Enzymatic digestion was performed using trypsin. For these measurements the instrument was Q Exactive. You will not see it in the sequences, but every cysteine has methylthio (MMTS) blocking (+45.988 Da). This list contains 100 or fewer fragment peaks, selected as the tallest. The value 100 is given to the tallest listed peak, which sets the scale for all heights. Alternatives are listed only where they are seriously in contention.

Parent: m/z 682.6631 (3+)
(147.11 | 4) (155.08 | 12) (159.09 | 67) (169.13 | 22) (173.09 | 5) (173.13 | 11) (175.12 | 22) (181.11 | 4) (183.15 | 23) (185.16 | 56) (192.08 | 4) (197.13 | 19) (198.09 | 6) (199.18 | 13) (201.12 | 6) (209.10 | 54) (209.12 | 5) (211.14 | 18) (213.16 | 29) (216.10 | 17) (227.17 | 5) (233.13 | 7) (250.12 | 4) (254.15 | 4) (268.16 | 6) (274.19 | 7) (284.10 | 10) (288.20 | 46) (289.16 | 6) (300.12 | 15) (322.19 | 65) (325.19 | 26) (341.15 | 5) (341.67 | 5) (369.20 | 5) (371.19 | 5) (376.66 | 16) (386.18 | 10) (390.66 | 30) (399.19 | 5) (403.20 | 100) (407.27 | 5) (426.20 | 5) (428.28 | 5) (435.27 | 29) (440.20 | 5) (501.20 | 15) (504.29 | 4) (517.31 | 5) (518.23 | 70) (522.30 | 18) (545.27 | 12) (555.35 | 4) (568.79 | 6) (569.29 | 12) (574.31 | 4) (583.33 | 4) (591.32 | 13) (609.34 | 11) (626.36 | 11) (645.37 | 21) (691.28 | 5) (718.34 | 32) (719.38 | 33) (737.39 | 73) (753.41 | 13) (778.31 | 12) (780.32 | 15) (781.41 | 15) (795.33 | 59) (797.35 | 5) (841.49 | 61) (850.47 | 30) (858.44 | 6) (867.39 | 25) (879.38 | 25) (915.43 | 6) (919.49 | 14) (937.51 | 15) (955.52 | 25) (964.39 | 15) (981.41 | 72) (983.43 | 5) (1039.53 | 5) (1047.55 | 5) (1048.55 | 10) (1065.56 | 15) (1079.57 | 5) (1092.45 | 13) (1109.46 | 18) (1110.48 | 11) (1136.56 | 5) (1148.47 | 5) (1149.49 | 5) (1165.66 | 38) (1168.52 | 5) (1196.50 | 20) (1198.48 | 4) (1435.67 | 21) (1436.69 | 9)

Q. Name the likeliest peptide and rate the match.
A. AHLISSQLSQWNYN[Deamidated]NNR
Confidence in the match: secure

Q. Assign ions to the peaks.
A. {"immonium W": 159.09, "internal IS-28": 173.13, "y1": 175.12, "a2": 181.11, "internal SQ-18": 198.09, "internal LI-28": 199.18, "internal IS": 201.12, "b2": 209.10, "internal SQ": 216.10, "internal LI": 227.17, "y2": 289.16, "b3": 322.19, "y5(2+)": 341.15, "b7(2+)": 369.20, "y3-17": 386.18, "y3": 403.20, "a4": 407.27, "b4": 435.27, "y4-17": 501.20, "b5-18": 504.29, "y4": 518.23, "b5": 522.30, "b6-18": 591.32, "b7-18": 719.38, "b7": 737.39, "y6-17": 778.31, "y6": 795.33, "y13-18(2+)": 797.35, "b8": 850.47, "b9-18": 919.49, "b9": 937.51, "y7-17": 964.39, "y7": 981.41, "b10-18": 1047.55, "b10": 1065.56, "y8-17": 1092.45, "y8": 1109.46, "y9": 1196.50}

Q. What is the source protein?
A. Mitofusin FZO1 (FZO1, P38297), residues 80 to 96.

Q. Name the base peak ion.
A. The m/z 403.20 peak is y3, meaning the last 3 residues (NNR), charge 1+.